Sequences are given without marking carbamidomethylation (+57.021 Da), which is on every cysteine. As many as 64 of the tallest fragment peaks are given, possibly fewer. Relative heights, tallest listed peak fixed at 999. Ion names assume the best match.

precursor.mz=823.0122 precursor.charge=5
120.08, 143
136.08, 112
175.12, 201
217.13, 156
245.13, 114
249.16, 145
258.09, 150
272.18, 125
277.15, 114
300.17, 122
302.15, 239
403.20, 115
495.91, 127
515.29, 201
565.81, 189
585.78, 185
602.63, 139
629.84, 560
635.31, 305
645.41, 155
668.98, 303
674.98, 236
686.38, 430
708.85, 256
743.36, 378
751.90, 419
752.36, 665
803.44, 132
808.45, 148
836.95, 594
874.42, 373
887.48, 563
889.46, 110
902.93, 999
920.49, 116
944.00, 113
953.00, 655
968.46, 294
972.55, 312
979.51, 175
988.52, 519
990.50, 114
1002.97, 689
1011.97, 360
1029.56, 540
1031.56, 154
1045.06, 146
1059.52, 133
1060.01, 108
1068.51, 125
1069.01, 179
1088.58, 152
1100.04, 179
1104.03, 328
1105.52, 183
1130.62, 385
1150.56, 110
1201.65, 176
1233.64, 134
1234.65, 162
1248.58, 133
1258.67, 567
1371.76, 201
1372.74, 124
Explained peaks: 175.12: y1, 645.41: y5, 972.55: y8, 1029.56: y9, 515.29: y9^2+, 1130.62: y10, 565.81: y10^2+, 1201.65: y11, 1258.67: y12, 629.84: y12^2+, 1371.76: y13, 686.38: y13^2+, 751.90: y14^2+, 808.45: y15^2+, 836.95: y16^2+, 887.48: y17^2+, 953.00: y18^2+, 988.52: y19^2+, 1045.06: y20^2+, 1088.58: y21^2+, 585.78: b10^2+, 635.31: b11^2+, 708.85: b12^2+, 752.36: b13^2+, 874.42: b15^2+, 902.93: b16^2+, 968.46: b17^2+, 1011.97: b18^2+, 674.98: b18^3+, 1068.51: b19^2+, 1104.03: b20^2+, 1248.58: b23^2+, 944.00: y18-H2O^2+, 979.51: y19-H2O^2+, 300.17: b5-NH3^2+, 743.36: b13-H2O^2+, 1002.97: b18-H2O^2+, 1060.01: b19-NH3^2+, 217.13: int. PF-CO, 245.13: int. PF, 302.15: int. PFG, 403.20: int. MSLA, 120.08: imm F, 1069.01: b19^2+ isotope
Proposed peptides:
- KISMRHDGNMVFSPFGMSLAMTGLMLGATGPTETQIKR | very high, 99%
Mods: none
Elemental formula: C177H292N50O52S5
Theoretical neutral mass: 4110.0345 Da
Mass error: -2.4 ppm
Cleavages seen: 22 of 37
Precursor neutral mass: 4110.025 Da

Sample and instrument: The biological material was derived from Homo sapiens. Proteins were proteolysed with trypsin. MS/MS fragmentation: HCD.